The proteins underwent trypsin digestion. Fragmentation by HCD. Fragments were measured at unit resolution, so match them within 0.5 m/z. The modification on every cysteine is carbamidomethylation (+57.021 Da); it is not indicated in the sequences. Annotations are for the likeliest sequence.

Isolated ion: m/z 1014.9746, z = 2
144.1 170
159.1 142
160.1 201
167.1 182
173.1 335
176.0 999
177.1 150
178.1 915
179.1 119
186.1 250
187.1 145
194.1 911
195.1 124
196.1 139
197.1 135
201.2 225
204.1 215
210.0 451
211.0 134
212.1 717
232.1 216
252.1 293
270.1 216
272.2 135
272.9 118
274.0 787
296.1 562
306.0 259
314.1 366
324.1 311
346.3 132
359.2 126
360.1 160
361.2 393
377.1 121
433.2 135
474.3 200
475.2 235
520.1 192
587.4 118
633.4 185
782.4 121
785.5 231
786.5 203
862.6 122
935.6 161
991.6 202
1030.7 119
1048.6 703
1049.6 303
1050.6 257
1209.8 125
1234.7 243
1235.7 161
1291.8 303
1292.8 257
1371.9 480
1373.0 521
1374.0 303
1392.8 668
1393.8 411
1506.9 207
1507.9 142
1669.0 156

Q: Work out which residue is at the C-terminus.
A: R, arginine.

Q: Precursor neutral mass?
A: From (m/z − 1.00728) × 2 we get 2027.935 Da.

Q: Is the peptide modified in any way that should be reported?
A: Nope.

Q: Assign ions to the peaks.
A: 232.1 y(2) +GR | 633.4 y(7) | 862.6 y(9) +TQ | 991.6 y(10) +E | 1048.6 y(11) +G | 1234.7 y(12) +W | 1291.8 y(13) +G | 1392.8 y(14) +T | 1669.0 y(16) +YI | 201.2 b(2) +TV | 361.2 b(3) +C | 173.1 a(2) | 159.1 imm(W) | 1049.6 y(11) M+1 | 1235.7 y(12) M+1 | 1292.8 y(13) M+1 | 1393.8 y(14) M+1

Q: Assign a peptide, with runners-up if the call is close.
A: TVCYITGWGETQGTSGVGR 99%

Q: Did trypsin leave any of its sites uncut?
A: Missed cleavages: none.

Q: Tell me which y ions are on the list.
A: y2, y7, y9, y10, y11, y12, y13, y14 and y16.

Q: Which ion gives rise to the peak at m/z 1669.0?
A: m/z 1669.0 is identified as y(16), representing the last 16 residues (YITGWGETQGTSGVGR), charge 1+.

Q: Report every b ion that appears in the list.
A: b2 and b3.